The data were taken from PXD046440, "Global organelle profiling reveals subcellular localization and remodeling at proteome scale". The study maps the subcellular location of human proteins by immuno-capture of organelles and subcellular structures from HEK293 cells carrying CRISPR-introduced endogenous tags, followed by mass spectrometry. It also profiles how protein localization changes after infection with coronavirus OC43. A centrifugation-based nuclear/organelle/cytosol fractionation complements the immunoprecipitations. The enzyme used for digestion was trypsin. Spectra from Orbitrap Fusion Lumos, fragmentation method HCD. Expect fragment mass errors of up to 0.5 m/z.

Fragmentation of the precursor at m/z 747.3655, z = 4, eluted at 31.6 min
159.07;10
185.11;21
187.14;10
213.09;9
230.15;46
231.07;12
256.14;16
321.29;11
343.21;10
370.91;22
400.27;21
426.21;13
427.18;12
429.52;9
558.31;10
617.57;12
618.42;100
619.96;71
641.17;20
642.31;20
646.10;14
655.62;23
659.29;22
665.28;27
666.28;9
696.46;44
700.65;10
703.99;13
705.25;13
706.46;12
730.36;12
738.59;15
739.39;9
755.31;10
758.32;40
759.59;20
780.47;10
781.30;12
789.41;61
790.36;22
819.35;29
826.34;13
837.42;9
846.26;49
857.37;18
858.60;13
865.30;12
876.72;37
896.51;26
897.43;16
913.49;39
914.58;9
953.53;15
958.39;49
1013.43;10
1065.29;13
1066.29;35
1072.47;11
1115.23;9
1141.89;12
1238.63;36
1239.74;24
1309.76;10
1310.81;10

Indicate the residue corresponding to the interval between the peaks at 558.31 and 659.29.
The gap equals 100.98 and corresponds to threonine (T), which has a residue mass of 101.05.

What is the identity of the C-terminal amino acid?
That is arginine (R).

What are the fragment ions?
665.28 -> y5, 865.30 -> y7, 819.35 -> y13 2+, 876.72 -> y14 2+, 958.39 -> y15 2+, 1065.29 -> y17 2+, 1115.23 -> y18 2+, 230.15 -> b4 2+, 558.31 -> b5, 659.29 -> b6, 758.32 -> b7, 857.37 -> b8, 429.52 -> b8 2+, 1072.47 -> b10, 618.42 -> b11 2+, 789.41 -> b14 2+, 780.47 -> b14-H2O 2+, 730.36 -> a7, 666.28 -> y5 M+1

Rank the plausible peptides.
#1 RQSSVTVVSQYDNLEDYHSLPQHQR | firm

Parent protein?
Rho GTPase-activating protein 32 (ARHGAP32, A7KAX9, Homo sapiens), residues 2013 to 2037.